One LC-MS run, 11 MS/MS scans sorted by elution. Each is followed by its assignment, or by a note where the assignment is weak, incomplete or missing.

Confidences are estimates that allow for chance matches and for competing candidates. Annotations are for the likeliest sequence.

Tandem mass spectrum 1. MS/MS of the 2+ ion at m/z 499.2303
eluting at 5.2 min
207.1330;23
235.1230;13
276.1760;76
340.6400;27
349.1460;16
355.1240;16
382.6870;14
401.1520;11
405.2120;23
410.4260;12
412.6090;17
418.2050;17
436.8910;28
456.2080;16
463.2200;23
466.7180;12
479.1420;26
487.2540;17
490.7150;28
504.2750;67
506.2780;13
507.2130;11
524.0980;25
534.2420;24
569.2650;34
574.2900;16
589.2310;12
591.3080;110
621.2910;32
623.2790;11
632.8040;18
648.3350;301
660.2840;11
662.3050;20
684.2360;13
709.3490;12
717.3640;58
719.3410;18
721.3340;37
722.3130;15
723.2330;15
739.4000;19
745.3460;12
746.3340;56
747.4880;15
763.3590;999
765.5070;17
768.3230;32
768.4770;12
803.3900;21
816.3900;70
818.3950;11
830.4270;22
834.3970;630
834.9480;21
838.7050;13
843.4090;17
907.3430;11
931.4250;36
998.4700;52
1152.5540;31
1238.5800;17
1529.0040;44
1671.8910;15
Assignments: 405.2120 is y3 +ETR; 504.2750 is y4 +V; 591.3080 is y5 +S; 648.3350 is y6 +G; 763.3590 is y7 +N[+0.9840]; 834.3970 is y8 +A; 722.3130 is b7; 487.2540 is y4-NH3; 574.2900 is y5-NH3; 745.3460 is y7-H2O; 746.3340 is y7-NH3; 816.3900 is y8-H2O; 490.7150 is precursor-NH3(2+)
Peptide candidates:
- YAN[+0.9840]GSVETR 99%
Precursor mass error: -5.2 ppm
Intensity explained: 68%
Backbone bonds with an ion: 7 of 8
Residues whose order the peaks leave open: T8-R9

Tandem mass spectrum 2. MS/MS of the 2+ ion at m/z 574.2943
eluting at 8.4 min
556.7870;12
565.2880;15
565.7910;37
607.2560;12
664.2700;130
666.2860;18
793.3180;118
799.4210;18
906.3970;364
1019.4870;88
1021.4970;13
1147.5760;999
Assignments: 607.2560 is y4; 664.2700 is y5 +G; 793.3180 is y6 +E; 906.3970 is y7 +L; 1019.4870 is y8 +L; 799.4210 is b7; 565.2880 is precursor-H2O(2+); 1147.5760 is precursor
Peptide candidates:
- KLLEGEEC[+57.0215]R[+14.0157] 40%
- KLLEGE[+14.0157]EC[+57.0215]R 25%
- KLLEGEE[+14.0157]C[+57.0215]R 25%
These differ only in where the modification sits.

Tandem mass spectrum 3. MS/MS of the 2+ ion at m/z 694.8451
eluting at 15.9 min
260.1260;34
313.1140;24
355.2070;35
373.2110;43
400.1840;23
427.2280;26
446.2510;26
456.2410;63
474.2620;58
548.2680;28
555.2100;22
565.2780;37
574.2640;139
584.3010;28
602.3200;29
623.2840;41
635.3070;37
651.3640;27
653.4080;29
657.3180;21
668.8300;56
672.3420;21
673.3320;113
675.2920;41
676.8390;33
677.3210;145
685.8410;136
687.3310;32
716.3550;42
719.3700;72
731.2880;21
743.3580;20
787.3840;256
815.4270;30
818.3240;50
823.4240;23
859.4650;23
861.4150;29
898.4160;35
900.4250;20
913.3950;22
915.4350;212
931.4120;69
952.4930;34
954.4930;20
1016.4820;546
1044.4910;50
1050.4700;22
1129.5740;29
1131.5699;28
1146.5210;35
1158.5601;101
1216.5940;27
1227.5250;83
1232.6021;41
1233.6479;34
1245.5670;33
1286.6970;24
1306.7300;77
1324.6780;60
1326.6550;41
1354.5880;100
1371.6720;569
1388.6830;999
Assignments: 427.2280 is y4; 574.2640 is y5 +M[+15.9949]; 673.3320 is y6 +V; 787.3840 is y7 +N; 915.4350 is y8 +Q; 1016.4820 is y9 +T; 1129.5740 is y10 +L; 565.2780 is y10(2+); 260.1260 is b3 +TGT; 373.2110 is b4 +L; 474.2620 is b5 +T; 602.3200 is b6 +Q; 716.3550 is b7 +N; 815.4270 is b8 +V; 898.4160 is y8-NH3; 635.3070 is y12-H2O(2+); 456.2410 is b5-H2O; 584.3010 is b6-H2O; 1216.5940 is b12-NH3; 685.8410 is precursor-H2O(2+); 1388.6830 is precursor
Peptide candidates:
- TGTLTQNVM[+15.9949]TVAH 99%
Precursor mass error: -0.7 ppm
Intensity explained: 56%
Backbone bonds with an ion: 7 of 12
Termini: one end was not made by the enzyme
Residues whose order the peaks leave open: T1-T3, T10-H13

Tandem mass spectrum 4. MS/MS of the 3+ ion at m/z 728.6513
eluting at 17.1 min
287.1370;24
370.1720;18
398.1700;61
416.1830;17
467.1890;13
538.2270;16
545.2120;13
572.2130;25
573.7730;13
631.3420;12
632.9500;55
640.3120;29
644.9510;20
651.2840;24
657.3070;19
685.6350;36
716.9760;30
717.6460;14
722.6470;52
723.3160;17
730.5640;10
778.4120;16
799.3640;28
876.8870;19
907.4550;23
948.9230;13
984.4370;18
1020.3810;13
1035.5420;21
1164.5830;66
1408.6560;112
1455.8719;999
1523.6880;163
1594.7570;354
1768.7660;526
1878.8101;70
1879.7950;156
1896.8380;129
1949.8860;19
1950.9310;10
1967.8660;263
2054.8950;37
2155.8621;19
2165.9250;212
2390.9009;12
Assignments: 631.3420 is y5; 778.4120 is y6 +F; 907.4550 is y7 +E; 1035.5420 is y8 +K; 1164.5830 is y9 +E; 640.3120 is y10(2+) +D; 1408.6560 is y11 +E; 1523.6880 is y12 +D; 1768.7660 is y14 +C[+71.0371]A; 1896.8380 is y15 +Q; 948.9230 is y15(2+); 632.9500 is y15(3+); 1967.8660 is y16 +A; 984.4370 is y16(2+); 2054.8950 is y17 +S; 685.6350 is y17(3+); 416.1830 is b4; 1878.8101 is y15-H2O; 1879.7950 is y15-NH3; 1949.8860 is y16-H2O; 398.1700 is b4-H2O; 572.2130 is b5-H2O; 722.6470 is precursor-H2O(3+); 287.1370 is int. SAQ
Peptide candidates:
- ESAQC[+71.0371]ADEDEKEFQNIEK 75%
- something unlisted 25%

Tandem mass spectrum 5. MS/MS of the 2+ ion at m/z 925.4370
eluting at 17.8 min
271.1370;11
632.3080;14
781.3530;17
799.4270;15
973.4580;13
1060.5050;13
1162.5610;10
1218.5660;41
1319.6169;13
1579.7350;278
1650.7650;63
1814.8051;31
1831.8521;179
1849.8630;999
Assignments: 799.4270 is y7; 1218.5660 is y11; 1319.6169 is y12 +T; 1579.7350 is y14 +PY; 1650.7650 is y15 +A; 271.1370 is b3 +QAA; 632.3080 is b6 +PYT; 781.3530 is y14-H2O(2+); 1849.8630 is precursor
Peptide candidates:
- QAAPYTATSC[+57.0215]TSTLSYK 90%
Precursor mass error: +1.7 ppm
Intensity explained: 85%
Backbone bonds with an ion: 5 of 16
Termini: one end was not made by the enzyme
Residues whose order the peaks leave open: Q1-A2, P4-Y5, A7-C10, T11-K17

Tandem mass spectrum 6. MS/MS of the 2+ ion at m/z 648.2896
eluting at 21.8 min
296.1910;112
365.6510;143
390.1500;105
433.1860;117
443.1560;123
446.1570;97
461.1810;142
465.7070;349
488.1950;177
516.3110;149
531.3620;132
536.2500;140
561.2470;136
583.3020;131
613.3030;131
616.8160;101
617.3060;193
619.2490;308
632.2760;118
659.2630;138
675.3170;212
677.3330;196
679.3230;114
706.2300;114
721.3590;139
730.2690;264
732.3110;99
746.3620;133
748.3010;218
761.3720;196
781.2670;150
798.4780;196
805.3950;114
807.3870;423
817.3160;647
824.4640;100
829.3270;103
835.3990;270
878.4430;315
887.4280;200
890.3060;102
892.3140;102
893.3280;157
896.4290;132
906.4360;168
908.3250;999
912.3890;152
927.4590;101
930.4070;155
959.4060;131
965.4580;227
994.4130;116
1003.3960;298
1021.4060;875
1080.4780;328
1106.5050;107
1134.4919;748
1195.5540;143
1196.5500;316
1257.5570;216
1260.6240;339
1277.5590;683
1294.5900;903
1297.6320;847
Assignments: 516.3110 is y4; 807.3870 is y6 +C[+57.0215]M; 965.4580 is y8 +SA; 1080.4780 is y9 +D; 488.1950 is b5; 908.3250 is b8 +C[+57.0215]ME; 890.3060 is b8-H2O
Peptide candidates:
- VDDSAC[+57.0215]MEVLR selected as M+1 98%
Intensity explained: 15%
Backbone bonds with an ion: 5 of 10
Residues whose order the peaks leave open: V1-D2, S4-A5, C6-M7, V9-R11

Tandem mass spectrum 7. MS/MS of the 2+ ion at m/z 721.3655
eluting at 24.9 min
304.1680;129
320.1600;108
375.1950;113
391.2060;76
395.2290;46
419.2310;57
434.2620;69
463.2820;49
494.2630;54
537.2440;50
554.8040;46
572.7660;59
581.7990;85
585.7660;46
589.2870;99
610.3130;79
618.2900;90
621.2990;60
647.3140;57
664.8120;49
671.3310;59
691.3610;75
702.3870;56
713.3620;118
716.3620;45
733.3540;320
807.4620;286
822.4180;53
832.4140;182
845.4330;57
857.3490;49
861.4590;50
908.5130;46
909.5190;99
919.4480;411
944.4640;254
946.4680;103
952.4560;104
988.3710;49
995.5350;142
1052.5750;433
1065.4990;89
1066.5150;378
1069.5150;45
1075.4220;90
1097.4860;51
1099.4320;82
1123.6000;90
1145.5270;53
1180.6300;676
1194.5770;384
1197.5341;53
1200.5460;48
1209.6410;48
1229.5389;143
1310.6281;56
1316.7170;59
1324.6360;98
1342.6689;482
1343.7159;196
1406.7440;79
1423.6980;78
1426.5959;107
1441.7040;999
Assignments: 419.2310 is y4; 733.3540 is y7 +NAE; 832.4140 is y8 +V; 919.4480 is y9 +S; 1066.5150 is y10 +F; 1194.5770 is y12 +GA; 671.3310 is y13(2+) +F; 304.1680 is b3 +VFG; 822.4180 is b8; 589.2870 is y12-NH3(2+); 1324.6360 is y13-NH3
Peptide candidates:
- VFGAFSVNAESGQK selected as M+1 99%
Intensity explained: 25%
Backbone bonds with an ion: 9 of 13
Residues whose order the peaks leave open: A9-E10, S11-K14

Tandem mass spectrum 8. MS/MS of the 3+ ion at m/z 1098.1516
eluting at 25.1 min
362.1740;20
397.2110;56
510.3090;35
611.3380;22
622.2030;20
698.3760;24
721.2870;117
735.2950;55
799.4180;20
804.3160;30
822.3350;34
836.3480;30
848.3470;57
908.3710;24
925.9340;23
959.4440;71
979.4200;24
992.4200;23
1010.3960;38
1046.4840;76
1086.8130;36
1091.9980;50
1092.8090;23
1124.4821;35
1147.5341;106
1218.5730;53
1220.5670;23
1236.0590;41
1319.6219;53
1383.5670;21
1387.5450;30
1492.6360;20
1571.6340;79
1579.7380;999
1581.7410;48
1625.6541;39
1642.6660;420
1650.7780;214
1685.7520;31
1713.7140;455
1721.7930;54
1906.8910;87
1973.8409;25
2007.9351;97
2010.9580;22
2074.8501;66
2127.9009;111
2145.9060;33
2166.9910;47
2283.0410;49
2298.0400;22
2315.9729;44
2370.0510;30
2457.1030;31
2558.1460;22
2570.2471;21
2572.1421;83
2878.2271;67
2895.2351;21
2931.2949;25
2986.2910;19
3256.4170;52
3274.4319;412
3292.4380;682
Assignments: 397.2110 is y3 +SYK; 611.3380 is y5 +TL; 698.3760 is y6 +S; 799.4180 is y7 +T; 959.4440 is y8 +C[+57.0215]; 1046.4840 is y9 +S; 1147.5341 is y10 +T; 1218.5730 is y11 +A; 1319.6219 is y12 +T; 1579.7380 is y14 +PY; 1650.7780 is y15 +A; 1721.7930 is y16 +A; 1906.8910 is y18 +GQ; 2007.9351 is y19 +T; 2283.0410 is y21 +TC[+71.0371]; 1236.0590 is y23(2+) +ST; 2572.1421 is y24 +T; 622.2030 is b6; 721.2870 is b7 +V; 822.3350 is b8 +T; 1010.3960 is b10 +ST; 1571.6340 is b15; 1642.6660 is b16 +A; 1713.7140 is b17 +A; 1973.8409 is b19 +PY; 2074.8501 is b20 +T; 2145.9060 is b21 +A; 804.3160 is b8-H2O; 1625.6541 is b16-NH3; 2127.9009 is b21-H2O; 2315.9729 is b23-H2O; 2878.2271 is b28-H2O; 3292.4380 is precursor; 362.1740 is int. PYT
Peptide candidates:
- SDASTC[+57.0215]VTSTTC[+71.0371]TGQAAPYTATSC[+57.0215]TSTLSYK 70%
- something unlisted 30%

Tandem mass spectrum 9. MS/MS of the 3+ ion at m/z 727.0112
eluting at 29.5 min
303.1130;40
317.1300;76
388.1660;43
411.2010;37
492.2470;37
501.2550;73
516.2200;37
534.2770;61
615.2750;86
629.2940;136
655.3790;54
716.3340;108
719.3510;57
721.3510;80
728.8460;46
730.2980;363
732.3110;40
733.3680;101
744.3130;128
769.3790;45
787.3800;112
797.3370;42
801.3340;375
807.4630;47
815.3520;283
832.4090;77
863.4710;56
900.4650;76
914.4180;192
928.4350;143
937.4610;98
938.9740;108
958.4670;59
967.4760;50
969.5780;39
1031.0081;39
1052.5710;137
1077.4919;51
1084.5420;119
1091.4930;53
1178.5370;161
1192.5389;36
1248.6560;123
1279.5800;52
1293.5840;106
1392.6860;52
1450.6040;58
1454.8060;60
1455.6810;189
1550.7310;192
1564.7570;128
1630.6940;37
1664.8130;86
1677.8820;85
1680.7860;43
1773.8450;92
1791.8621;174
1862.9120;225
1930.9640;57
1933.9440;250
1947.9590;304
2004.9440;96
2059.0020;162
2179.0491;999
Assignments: 615.2750 is y5; 730.2980 is y6 +D; 801.3340 is y7 +A; 914.4180 is y8 +L; 1077.4919 is y9 +Y; 1178.5370 is y10 +T; 1279.5800 is y11 +T; 1550.7310 is y14 +TGI; 832.4090 is y15(2+) +L; 1791.8621 is y16 +Q; 1862.9120 is y17 +A; 1933.9440 is y18 +A; 967.4760 is y18(2+); 317.1300 is b3 +C[+71.0371]AA; 388.1660 is b4 +A; 516.2200 is b5 +Q; 787.3800 is b8 +LTG; 900.4650 is b9 +I; 1564.7570 is b15; 716.3340 is y13-H2O(2+); 1773.8450 is y16-H2O; 958.4670 is y18-H2O(2+); 769.3790 is b8-H2O; 1084.5420 is b11-H2O; 721.3510 is precursor-NH3(3+)
Peptide candidates:
- C[+71.0371]AAAQLTGITTYLADGNC[+57.0215]HK 75%
- something unlisted 25%

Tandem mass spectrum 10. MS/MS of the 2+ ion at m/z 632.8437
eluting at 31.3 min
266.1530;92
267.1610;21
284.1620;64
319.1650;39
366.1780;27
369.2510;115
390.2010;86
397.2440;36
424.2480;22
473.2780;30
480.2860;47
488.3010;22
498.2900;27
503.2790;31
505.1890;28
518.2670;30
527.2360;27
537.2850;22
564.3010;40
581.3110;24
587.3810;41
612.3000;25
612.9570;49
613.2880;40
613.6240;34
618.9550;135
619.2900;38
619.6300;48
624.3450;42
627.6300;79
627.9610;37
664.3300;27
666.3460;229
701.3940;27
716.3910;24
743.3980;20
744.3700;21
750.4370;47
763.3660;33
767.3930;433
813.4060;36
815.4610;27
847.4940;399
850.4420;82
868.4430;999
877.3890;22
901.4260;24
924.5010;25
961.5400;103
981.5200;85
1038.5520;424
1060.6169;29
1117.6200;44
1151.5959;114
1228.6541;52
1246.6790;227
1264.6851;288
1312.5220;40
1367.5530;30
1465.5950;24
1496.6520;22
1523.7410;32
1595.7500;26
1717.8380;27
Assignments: 319.1650 is y3 +DGK; 390.2010 is y4 +A; 503.2790 is y5 +L; 666.3460 is y6 +Y; 767.3930 is y7 +T; 868.4430 is y8 +T; 981.5200 is y9 +I; 1151.5959 is y11 +T[-18.0106]S; 284.1620 is b3 +LT[-18.0106]S; 397.2440 is b4 +I; 498.2900 is b5 +T; 850.4420 is y8-H2O; 266.1530 is b3-H2O; 480.2860 is b5-H2O; 369.2510 is a4; 1264.6851 is precursor
Peptide candidates:
- LT[-18.0106]SITTYLADGK 55%
- LTS[-18.0106]ITTYLADGK 35%
These differ only in where the modification sits.

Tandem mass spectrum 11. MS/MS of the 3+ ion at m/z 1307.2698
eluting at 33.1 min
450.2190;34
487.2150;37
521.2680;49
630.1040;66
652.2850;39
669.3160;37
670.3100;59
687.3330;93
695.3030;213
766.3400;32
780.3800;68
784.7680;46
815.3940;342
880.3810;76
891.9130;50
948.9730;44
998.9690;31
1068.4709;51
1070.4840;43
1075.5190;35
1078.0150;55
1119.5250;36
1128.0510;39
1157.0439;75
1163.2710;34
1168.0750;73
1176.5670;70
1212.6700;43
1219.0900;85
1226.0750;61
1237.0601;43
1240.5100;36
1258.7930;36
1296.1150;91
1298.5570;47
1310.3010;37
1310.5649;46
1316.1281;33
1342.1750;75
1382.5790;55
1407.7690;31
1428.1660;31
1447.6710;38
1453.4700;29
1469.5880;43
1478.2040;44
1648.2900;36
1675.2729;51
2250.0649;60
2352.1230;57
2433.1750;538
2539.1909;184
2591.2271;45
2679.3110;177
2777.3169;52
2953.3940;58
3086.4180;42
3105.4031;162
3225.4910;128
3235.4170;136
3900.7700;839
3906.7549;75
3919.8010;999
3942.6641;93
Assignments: 450.2190 is y4; 695.3030 is y6 +C[+71.0371]A; 766.3400 is y7 +A; 880.3810 is y8 +N; 1068.4709 is y10 +TS; 1240.5100 is y12 +DG; 1382.5790 is y14 +AA; 891.9130 is y18(2+); 998.9690 is y20(2+) +TL; 1078.0150 is y22(2+) +TG; 1157.0439 is y24(2+) +GT; 1237.0601 is y25(2+) +C[+57.0215]; 3105.4031 is y31; 487.2150 is b5; 687.3330 is b7 +TV; 815.3940 is b8 +Q; 1075.5190 is b10 +PY; 1176.5670 is b11 +T; 1447.6710 is b14 +DGV; 2352.1230 is b23; 2953.3940 is b30; 3225.4910 is b33 +SNA; 1119.5250 is y23-H2O(2+); 669.3160 is b7-H2O; 670.3100 is b7-NH3; 2433.1750 is b24-H2O; 2591.2271 is b26-H2O; 2777.3169 is b28-H2O; 3919.8010 is precursor
Peptide candidates:
- ADNSVTVQPYTDGVC[+57.0215]GTTGTLLTVSAADGTSNAC[+71.0371]ASDTK 70%
- something unlisted 30%

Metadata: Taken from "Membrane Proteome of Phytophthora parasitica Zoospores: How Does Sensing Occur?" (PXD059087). Sampled organism(s): Phytophthora nicotianae. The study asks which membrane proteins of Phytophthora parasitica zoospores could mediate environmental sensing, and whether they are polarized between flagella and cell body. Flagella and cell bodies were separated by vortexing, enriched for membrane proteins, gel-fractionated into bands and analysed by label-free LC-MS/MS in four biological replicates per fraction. Sample details: material: zoospore cell body membrane fraction; time: zoospore stage; medium: V8 liquid medium, then 2% water agar for 7 days, zoospores released in water; extract: membrane-enriched (Mem-PER), SDS-PAGE gel band in-gel tryptic digest. Protease: trypsin. Spectra were acquired on timsTOF Pro.